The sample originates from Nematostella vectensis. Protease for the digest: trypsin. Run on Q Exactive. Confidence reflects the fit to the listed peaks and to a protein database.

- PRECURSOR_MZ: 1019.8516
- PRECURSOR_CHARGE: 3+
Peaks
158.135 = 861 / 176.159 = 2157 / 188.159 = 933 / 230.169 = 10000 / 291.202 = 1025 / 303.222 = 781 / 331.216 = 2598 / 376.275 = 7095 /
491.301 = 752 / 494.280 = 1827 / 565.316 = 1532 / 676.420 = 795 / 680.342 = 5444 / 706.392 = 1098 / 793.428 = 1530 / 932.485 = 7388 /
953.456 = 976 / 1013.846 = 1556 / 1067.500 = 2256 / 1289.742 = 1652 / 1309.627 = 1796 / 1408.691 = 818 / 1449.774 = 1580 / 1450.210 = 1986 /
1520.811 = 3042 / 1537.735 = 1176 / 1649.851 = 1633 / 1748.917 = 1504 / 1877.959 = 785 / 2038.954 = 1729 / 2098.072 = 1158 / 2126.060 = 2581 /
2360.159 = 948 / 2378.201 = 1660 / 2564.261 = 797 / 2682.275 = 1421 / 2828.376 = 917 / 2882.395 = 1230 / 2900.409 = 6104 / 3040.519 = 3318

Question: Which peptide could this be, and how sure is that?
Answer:
#1 (tmt)-TYAN(deam)LC(cam)NLEVEAC(cam)K(tmt)PENTDK(tmt) [99%]

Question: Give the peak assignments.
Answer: 376.275 [y1] | 491.301 [y2] | 706.392 [y4] | 932.485 [y6] | 1289.742 [y7] | 1449.774 [y8] | 1520.811 [y9] | 1649.851 [y10] | 1748.917 [y11] | 1877.959 [y12] | 2378.201 [y16] | 2564.261 [y18] | 331.216 [b1] | 494.280 [b2] | 565.316 [b3] | 680.342 [b4] | 793.428 [b5] | 953.456 [b6] | 1067.500 [b7] | 1309.627 [b9] | 1408.691 [b10] | 1537.735 [b11] | 2126.060 [b14] | 2682.275 [b19] | 303.222 [a1] | 2098.072 [a14] | 1013.846 [prec-18^3+] | 230.169 [cleaved tag]

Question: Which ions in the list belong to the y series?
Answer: y1, y2, y4, y6, y7, y8, y9, y10, y11, y12, y16 and y18.